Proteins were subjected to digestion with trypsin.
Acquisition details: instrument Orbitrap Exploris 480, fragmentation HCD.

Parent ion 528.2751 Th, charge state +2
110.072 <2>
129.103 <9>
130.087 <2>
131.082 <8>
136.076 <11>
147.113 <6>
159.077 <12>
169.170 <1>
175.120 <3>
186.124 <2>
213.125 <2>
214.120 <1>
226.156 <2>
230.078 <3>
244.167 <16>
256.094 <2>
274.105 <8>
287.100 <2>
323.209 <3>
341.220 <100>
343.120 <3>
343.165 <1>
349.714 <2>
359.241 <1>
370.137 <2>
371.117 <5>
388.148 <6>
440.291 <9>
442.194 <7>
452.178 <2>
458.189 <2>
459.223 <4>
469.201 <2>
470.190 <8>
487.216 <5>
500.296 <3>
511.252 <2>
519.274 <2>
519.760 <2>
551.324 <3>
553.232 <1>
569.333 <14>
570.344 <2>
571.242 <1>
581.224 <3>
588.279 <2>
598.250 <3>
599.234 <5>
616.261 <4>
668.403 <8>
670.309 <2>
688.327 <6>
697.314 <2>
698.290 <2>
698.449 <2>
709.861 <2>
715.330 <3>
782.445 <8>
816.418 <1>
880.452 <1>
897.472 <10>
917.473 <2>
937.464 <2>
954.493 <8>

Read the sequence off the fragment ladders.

A neutral mass of 1054.536 Da follows from the precursor at m/z 528.2751 with charge 2+.

Here is the y series, read from the C-terminus and starting from water plus a proton (19.018):
y1 147.113: +128.095 = K
y2 244.167: +97.054 = P
y3 341.220: +97.053 = P
y4 440.291: +99.071 = V
y5 569.333: +129.042 = E
y6 668.403: +99.070 = V
y7 782.445: +114.042 = N
y8 897.472: +115.027 = D
y9 954.493: +57.021 = G
From the last y ion to the intact peptide (MH+): 101.05 = T

b series, N-terminal residue first, counted from a proton (1.007):
b2 159.077: +158.070 = a gap that may be A + S, or G + T (this step gives no order)
b3 274.105: +115.028 = D
b4 388.148: +114.043 = N
b5 487.216: +99.068 = V
b6 616.261: +129.045 = E
b7 715.330: +99.069 = V
Gap from the last b ion to MH+ - H2O: 322.20 = residues left unassigned

The matched sequence, TGDNVEVPPK, has a theoretical mass of 1054.529 Da.

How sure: high
Ion assignments: 341.220 is y3 | 244.167 is y2 | 569.333 is y5 | 159.077 is b2 | 897.472 is y8 | 129.103 is y1-H2O | 440.291 is y4 | 954.493 is y9 | 131.082 is a2 | 668.403 is y6 | 470.190 is b5-NH3 | 782.445 is y7 | 274.105 is b3 | 388.148 is b4 | 147.113 is y1 | 599.234 is b6-NH3 | 487.216 is b5 | 616.261 is b6 | 459.223 is a5 | 323.209 is y3-H2O | 715.330 is b7 | 598.250 is b6-H2O | 551.324 is y5-H2O | 230.078 is int DN | 226.156 is y2-H2O | 458.189 is int DNVE | 697.314 is b7-H2O | 130.087 is y1-NH3 | 256.094 is b3-H2O | 937.464 is y9-NH3 | 287.100 is int GDN | 519.274 is parent-H2O²⁺ | 370.137 is b4-H2O | 186.124 is int NV-CO | 469.201 is b5-H2O | 519.760 is parent-NH3²⁺ | 343.165 is int NVE | 880.452 is y8-NH3 | 214.120 is int NV